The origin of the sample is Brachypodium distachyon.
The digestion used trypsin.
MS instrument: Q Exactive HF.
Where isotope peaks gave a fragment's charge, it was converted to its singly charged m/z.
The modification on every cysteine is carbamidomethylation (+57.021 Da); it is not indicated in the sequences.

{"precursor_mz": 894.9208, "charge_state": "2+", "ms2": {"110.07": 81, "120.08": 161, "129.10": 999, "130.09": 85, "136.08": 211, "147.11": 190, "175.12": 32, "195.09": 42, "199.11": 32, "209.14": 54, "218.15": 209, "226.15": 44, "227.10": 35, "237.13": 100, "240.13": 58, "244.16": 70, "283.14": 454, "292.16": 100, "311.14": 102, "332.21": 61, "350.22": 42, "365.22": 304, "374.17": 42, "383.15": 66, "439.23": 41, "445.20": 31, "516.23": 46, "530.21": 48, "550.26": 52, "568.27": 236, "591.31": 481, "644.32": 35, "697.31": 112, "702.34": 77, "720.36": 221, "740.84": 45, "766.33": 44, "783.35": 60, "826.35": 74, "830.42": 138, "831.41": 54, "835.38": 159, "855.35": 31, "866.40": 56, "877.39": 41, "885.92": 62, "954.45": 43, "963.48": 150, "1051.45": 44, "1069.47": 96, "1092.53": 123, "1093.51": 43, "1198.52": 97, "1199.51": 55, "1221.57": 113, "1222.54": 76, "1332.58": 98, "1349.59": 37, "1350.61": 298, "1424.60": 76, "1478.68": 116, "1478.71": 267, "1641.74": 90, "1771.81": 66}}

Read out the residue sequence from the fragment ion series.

From precursor m/z 894.9208 and charge 2+, the neutral mass comes to 1787.827 Da.

For the y series, read from the C-terminus and start from water plus a proton (19.018):
y1 147.11: +128.09 = K
y2 218.15: +71.04 = A
y3 365.22: +147.07 = F
y5 591.31: +226.09 = maybe E + P; order not shown
y6 720.36: +129.05 = E
y7 835.38: +115.02 = tentatively D
y8 963.48: +128.10 = K
y9 1092.53: +129.05 = E
y10 1221.57: +129.04 = E
y11 1350.61: +129.04 = E
y12 1478.71: +128.10 = K
Taking the last y ion from MH+ leaves 310.12 = maybe F + Y; order not shown

b ions, from the N-terminus, starting at a proton (1.007):
b2 311.14: +310.13 = maybe F + Y; order not shown
b3 439.23: +128.09 = K
b4 568.27: +129.04 = E
b5 697.31: +129.04 = E
b6 826.35: +129.04 = E
b7 954.45: +128.10 = K
b8 1069.47: +115.02 = tentatively D
b9 1198.52: +129.05 = E
b11 1424.60: +226.08 = maybe E + P; order not shown
From the final b ion to the full peptide (MH+, water subtracted): 346.22 = an unassigned stretch

These singly charged ions give only part of the sequence: [310.13]KEEEK[115.02]E[226.08]FAK.

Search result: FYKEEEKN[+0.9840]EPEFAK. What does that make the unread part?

Gap 310.13 -> FY (310.132)
Gap 115.02 -> N[+0.9840] (115.027)
Gap 226.08 -> PE (226.095)
Peptide mass: 1787.825 Da (calculated).

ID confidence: 99%
Fragment assignments: 147.11 (y1), 218.15 (y2), 365.22 (y3), 591.31 (y5), 720.36 (y6), 835.38 (y7), 963.48 (y8), 1092.53 (y9), 1221.57 (y10), 1350.61 (y11), 1478.71 (y12), 1641.74 (y13), 311.14 (b2), 439.23 (b3), 568.27 (b4), 697.31 (b5), 826.35 (b6), 954.45 (b7), 1069.47 (b8), 1198.52 (b9), 1424.60 (b11), 129.10 (y1-H2O), 130.09 (y1-NH3), 702.34 (y6-H2O), 1332.58 (y11-H2O), 550.26 (b4-H2O), 283.14 (a2), 885.92 (prec-H2O^2), 199.11 (int EP-CO), 227.10 (int EP), 292.16 (int YK), 374.17 (int PEF), 445.20 (int PEFA), 516.23 (int KEEE), 120.08 (Imm-F), 136.08 (Imm-Y)